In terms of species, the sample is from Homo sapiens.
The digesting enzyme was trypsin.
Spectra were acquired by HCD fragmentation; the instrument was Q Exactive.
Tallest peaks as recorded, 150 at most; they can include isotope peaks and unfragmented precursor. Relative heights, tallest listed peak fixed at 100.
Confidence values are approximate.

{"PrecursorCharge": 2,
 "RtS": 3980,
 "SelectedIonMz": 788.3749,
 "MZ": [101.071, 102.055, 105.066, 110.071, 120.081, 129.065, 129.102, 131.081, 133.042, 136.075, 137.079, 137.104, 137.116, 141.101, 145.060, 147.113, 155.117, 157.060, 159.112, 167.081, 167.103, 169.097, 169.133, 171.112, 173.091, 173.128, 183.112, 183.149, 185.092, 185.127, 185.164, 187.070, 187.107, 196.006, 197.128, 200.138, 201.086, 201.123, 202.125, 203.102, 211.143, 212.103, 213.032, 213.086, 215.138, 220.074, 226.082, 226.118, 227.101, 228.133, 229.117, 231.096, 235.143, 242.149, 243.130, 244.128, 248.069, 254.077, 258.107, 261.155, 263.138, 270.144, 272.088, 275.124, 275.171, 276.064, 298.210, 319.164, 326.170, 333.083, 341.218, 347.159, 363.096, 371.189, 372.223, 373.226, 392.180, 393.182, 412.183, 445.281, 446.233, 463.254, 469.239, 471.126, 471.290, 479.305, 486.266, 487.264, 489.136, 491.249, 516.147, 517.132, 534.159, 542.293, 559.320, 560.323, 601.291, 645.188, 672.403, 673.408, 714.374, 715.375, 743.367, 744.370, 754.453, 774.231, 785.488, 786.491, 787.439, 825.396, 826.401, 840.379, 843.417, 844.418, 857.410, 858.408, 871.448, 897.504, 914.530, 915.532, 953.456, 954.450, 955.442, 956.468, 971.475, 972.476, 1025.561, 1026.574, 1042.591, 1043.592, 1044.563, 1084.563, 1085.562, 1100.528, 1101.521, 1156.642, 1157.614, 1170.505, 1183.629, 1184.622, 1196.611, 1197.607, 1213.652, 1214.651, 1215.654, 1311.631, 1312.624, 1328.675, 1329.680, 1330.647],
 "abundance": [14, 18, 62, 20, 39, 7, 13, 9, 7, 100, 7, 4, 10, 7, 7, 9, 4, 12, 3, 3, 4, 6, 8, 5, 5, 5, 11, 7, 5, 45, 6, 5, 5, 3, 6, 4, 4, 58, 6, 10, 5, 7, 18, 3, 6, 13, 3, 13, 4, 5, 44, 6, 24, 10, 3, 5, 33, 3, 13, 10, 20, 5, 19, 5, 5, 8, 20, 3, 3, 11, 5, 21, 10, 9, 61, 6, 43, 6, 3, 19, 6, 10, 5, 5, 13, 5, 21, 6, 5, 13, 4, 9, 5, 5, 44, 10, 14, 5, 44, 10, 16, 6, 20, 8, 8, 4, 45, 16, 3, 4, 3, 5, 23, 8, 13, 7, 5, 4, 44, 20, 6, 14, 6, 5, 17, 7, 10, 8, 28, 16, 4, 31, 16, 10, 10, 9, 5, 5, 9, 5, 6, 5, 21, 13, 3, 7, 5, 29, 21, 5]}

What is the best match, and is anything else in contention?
{"SC[Carbamidomethyl]DGNQELLNFLR[Label:13C(6)15N(4)]": "99%"}

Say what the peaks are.
101.071	imm. Q
102.055	imm. E
120.081	imm. F
133.042	imm. C(cam)
185.127	y1
220.074	a2
248.069	b2
298.210	y2
333.083	internal-C[Carbamidomethyl]DG
341.218	internal-LLN
363.096	b3
371.189	internal-QEL
445.281	y3
516.147	b5-H2O
517.132	b5-NH3
534.159	b5
542.293	y4-NH3
559.320	y4
560.323	y4 iso1
645.188	b6-NH3
672.403	y5
673.408	y5 iso1
774.231	b7-NH3
785.488	y6
786.491	y6 iso1
897.504	y7-NH3
914.530	y7
915.532	y7 iso1
1025.561	y8-NH3
1026.574	y8-NH3 iso1
1042.591	y8
1043.592	y8 iso1
1213.652	y10
1214.651	y10 iso1
1215.654	y10 iso2
1328.675	y11
1329.680	y11 iso1

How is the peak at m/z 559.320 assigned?
At m/z 559.320 the ion is y4, which denotes the last 4 residues (NFLR), charge 1+.

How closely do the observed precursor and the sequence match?
Theory gives m/z 788.3766; the error is then -2.2 ppm.